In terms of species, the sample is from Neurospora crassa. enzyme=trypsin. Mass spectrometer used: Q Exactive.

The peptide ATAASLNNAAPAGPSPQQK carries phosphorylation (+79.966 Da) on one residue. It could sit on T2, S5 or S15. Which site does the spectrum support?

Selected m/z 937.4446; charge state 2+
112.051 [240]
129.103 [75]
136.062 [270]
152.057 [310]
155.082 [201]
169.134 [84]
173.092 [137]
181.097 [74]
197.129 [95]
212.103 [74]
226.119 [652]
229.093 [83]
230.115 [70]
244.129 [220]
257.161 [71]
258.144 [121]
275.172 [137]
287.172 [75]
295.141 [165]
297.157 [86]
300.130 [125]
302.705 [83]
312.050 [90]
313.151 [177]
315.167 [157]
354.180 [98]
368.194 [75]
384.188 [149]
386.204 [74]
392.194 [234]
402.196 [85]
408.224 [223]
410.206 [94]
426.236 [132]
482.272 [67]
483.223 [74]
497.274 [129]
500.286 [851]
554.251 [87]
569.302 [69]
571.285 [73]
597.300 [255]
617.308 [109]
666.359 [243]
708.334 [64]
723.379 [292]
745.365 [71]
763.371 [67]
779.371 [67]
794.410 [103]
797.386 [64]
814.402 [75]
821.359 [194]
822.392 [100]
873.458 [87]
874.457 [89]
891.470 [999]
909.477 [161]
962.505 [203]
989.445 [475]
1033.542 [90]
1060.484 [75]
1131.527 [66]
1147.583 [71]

S15 carries the modification: ATAASLNNAAPAGPS[Phospho]PQQK. The evidence from b5 at 402.196, y7 at 821.359 and y9 at 989.445 fits S15 and not S5. Placement on S15 fits b3 at 244.129, y7 at 821.359 and y9 at 989.445; placement on T2 does not.

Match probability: 99%
Matched peaks: 129.103: y1-H2O, 155.082: b2-H2O, 173.092: b2, 212.103: int AAS-H2O, 226.119: b3-H2O, 229.093: int NN, 230.115: int AAS, 244.129: b3, 257.161: y2-H2O, 258.144: y2-NH3, 275.172: y2, 287.172: a4, 297.157: b4-H2O, 300.130: int NNA, 315.167: b4, 354.180: int PQQ, 384.188: b5-H2O, 386.204: y3-NH3, 402.196: b5, 482.272: y4-H2O, 497.274: b6-H2O, 500.286: y4, 569.302: y5-H3PO4, 666.359: y6-H3PO4, 723.379: y7-H3PO4, 794.410: y8-H3PO4, 797.386: b9-NH3, 814.402: b9, 821.359: y7, 891.470: y9-H3PO4, 962.505: y10-H3PO4, 989.445: y9, 1033.542: y11-H3PO4, 1060.484: y10, 1131.527: y11, 1147.583: y12-H3PO4